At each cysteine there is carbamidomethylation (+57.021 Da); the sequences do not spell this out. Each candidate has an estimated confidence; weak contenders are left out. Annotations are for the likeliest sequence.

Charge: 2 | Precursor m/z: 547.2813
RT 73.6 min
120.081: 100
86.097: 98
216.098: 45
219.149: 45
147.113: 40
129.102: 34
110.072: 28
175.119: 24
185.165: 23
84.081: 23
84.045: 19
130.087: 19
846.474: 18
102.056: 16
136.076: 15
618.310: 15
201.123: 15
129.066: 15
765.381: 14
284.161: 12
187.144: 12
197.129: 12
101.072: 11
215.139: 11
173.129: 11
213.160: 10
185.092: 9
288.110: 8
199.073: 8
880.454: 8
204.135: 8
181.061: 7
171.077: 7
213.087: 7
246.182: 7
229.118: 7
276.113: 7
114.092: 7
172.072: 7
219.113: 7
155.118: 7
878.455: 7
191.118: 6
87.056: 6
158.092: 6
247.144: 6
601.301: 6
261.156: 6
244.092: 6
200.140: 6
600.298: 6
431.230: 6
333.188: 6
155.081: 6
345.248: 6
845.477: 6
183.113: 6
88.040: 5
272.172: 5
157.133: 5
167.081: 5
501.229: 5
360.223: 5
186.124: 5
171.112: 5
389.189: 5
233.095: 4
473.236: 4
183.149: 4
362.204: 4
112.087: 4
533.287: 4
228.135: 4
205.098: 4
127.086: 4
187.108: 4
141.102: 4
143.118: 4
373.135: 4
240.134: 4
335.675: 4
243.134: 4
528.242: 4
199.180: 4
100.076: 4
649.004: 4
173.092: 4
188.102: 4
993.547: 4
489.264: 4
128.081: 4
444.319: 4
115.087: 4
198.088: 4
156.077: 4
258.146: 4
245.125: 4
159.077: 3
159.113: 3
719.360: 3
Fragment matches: 84.045 is immonium E-H2O | 84.081 is immonium K-NH3 | 86.097 is immonium L/I | 87.056 is immonium N | 102.056 is immonium E | 120.081 is immonium F | 129.102 is y1-H2O | 130.087 is y1-NH3 | 147.113 is y1 | 188.102 is a2 | 198.088 is b2-H2O | 199.073 is b2-NH3 | 216.098 is b2 | 246.182 is y2 | 360.223 is y3 | 373.135 is EEN internal | 489.264 is y4 | 600.298 is y5-H2O | 618.310 is y5 | 765.381 is y6 | 878.455 is y7
Best match: TNLFEENVK, very strong
Modifications: none; Mass error: +2.7 ppm; Explained intensity: 44%; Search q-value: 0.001; Protein match: RNA-splicing ligase RtcB homolog (rtcb-1, P90838); Species: Caenorhabditis elegans; Residues whose order the peaks leave open: T1-N2

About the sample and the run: Organisms in this study: Caenorhabditis elegans and Homo sapiens. Cleaved with trypsin. The fragmentation method was HCD, and the measurements were made on Q Exactive HF.